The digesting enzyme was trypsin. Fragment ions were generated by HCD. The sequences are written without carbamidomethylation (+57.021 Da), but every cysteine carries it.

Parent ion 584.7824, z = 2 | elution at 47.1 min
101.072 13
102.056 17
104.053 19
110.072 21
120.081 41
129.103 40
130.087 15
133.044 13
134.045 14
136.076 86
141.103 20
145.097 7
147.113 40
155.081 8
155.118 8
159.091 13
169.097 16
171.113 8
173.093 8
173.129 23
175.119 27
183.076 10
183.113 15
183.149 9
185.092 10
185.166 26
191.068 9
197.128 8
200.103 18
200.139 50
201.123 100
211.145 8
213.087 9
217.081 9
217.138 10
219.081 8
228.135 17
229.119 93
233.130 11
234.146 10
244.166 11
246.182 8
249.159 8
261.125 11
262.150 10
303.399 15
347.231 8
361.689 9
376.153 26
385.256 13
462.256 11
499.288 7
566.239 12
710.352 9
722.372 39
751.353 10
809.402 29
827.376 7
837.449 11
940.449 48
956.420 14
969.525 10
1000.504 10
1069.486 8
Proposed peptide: VEMSPYDLSK
Probability correct: 0.99
PTMs: none; Monoisotopic mass: 1167.5482 Da; Intensity explained: 52%; Bonds covered: 8 of 9; Order not shown by the fragments: P5-Y6
Fragment annotation: 102.056: imm(E); 104.053: imm(M); 129.103: y1-18; 130.087: y1-17; 136.076: imm(Y); 147.113: y1; 185.092: internal SP; 201.123: a2; 219.081: internal MS; 229.119: b2; 233.130: internal PY-28; 234.146: y2; 261.125: internal PY; 347.231: y3; 361.689: y6(2+); 376.153: internal PYD; 462.256: y4; 722.372: y6; 809.402: y7; 940.449: y8; 1069.486: y9